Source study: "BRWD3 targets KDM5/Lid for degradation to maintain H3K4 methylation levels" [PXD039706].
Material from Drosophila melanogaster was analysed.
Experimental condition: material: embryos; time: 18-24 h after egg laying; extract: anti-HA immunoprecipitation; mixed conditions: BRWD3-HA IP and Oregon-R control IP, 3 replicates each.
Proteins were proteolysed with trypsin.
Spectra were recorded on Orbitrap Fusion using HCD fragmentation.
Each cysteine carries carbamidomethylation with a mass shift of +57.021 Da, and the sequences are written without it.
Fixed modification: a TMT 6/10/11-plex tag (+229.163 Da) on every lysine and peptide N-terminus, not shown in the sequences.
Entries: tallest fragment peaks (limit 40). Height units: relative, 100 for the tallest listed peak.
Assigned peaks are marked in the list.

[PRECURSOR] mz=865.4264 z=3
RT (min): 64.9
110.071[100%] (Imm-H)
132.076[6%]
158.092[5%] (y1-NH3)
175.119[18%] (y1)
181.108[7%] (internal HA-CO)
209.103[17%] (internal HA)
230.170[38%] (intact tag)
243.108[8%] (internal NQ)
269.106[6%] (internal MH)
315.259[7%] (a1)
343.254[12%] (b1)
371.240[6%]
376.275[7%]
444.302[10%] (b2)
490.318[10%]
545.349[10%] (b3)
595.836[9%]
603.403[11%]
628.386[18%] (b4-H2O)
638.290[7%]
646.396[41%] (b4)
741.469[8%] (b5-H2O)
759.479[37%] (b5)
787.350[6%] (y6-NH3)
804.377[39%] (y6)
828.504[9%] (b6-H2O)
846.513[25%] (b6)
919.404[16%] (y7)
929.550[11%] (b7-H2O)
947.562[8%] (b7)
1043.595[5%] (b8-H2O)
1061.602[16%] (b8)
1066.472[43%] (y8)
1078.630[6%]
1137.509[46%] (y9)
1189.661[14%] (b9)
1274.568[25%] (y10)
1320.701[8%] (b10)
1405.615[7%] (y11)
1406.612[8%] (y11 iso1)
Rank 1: LTTTLSTNQMHAFDQNNCLR 99%
PTMs: only the fixed ones | Theoretical neutral mass: 2593.2580 Da | Matched intensity: 91% | Bond coverage: 15 of 19 | Source protein: DNA topoisomerase 2 (Top2, P15348) | Protein positions: 973-992 | Species: Drosophila melanogaster | Measured neutral mass: 2593.257 Da | Residues whose order the peaks leave open: Q15-L19